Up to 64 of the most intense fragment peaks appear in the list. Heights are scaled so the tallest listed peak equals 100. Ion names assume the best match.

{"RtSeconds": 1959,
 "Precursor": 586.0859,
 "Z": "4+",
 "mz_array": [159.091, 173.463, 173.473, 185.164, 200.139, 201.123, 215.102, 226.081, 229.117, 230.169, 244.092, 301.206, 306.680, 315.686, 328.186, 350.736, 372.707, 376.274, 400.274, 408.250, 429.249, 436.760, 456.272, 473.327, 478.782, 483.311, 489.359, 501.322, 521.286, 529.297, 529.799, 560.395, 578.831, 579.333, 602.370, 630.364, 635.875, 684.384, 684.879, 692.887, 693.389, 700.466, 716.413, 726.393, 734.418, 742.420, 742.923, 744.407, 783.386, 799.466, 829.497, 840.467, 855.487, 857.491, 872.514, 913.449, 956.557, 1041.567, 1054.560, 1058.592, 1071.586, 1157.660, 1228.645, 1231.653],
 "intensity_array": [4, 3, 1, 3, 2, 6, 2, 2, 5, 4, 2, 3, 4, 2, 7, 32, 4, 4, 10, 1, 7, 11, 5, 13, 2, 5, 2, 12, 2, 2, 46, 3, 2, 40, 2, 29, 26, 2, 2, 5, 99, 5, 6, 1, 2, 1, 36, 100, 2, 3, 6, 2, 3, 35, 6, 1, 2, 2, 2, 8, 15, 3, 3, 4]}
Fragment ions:
b5	744.41
y10(2+)	693.39
y7(2+)	529.80
y8(2+)	579.33
y11(2+)	742.92
b6	857.49
y4(2+)	350.74
b4	630.36
y9(2+)	635.88
b8	1071.59
y2	473.33
b3	501.32
y6(2+)	436.76
b2	400.27
y7	1058.59
internal LVD	328.19
y6	872.51
a5	716.41
a6	829.50
internal VT	201.12
internal DI	229.12
y4	700.47
b3-18	483.31
W immonium	159.09
y1	376.27
tag ion	230.17
y6-17	855.49
y8	1157.66
b1	301.21
y12(2+)	799.47
y7-17(2+)	521.29
b7	956.56
b8-17	1054.56
a4	602.37
y10-17(2+)	684.88
internal EN-18	226.08
internal VD	215.10
y7-17	1041.57
internal EN	244.09
y10-18(2+)	684.38
b6-17	840.47
b5-18	726.39
y5(2+)	408.25
Plausible peptides:
#1 (+229.16)-AVTENLVDIVWGDARPK(+229.16) - 0.99
Precursor mass error: -2.7 ppm | Explained intensity: 91% | Backbone bonds with an ion: 15 of 16 | Precursor neutral mass: 2340.314 Da

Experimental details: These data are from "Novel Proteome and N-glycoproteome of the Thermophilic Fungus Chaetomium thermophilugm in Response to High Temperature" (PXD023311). Organism: Thermochaetoides thermophila. The sample was digested using trypsin. The fragmentation method was HCD, and the measurements were made on Q Exactive Plus.